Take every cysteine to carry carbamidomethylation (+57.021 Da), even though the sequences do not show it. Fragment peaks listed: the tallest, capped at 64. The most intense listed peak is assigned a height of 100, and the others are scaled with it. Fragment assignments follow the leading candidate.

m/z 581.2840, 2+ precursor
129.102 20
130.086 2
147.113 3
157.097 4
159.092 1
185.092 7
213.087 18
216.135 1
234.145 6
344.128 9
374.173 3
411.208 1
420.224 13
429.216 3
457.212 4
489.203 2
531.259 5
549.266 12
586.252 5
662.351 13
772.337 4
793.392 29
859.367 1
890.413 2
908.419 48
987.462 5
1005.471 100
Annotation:
129.102 a2
130.086 y1-NH3
147.113 y1
157.097 b2
159.092 imm(W)
185.092 int PD-CO
213.087 int PD
216.135 y2-H2O
234.145 y2
344.128 int PDM
374.173 int MIE
420.224 y3
429.216 int IEW
457.212 int PDMI
489.203 int DMIE
531.259 y4-H2O
549.266 y4
586.252 int PDMIE
662.351 y5
772.337 int PDMIEW
793.392 y6
890.413 y7-H2O
908.419 y7
987.462 y8-H2O
1005.471 y8
Match: GVPDMIEWSK, 99%
PTMs: none
Chemical formula: C52H80N12O16S
Error: -0.1 ppm
Explained intensity: 99%
Cleavages seen: 8 of 9
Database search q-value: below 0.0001

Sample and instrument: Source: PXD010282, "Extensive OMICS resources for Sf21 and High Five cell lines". Organisms in this study: Spodoptera frugiperda and Trichoplusia ni. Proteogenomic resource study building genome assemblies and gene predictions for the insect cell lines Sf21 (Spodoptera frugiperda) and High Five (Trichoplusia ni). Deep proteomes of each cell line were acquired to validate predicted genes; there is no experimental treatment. Experimental condition: strain: High Five; material: cells; extract: tryptic peptides, high pH reversed-phase prefractionated; method: MaxQuant Andromeda peak list, HCD FTMS. Protease for the digest: trypsin. Charge deconvolution was applied to those fragments whose charge was readable.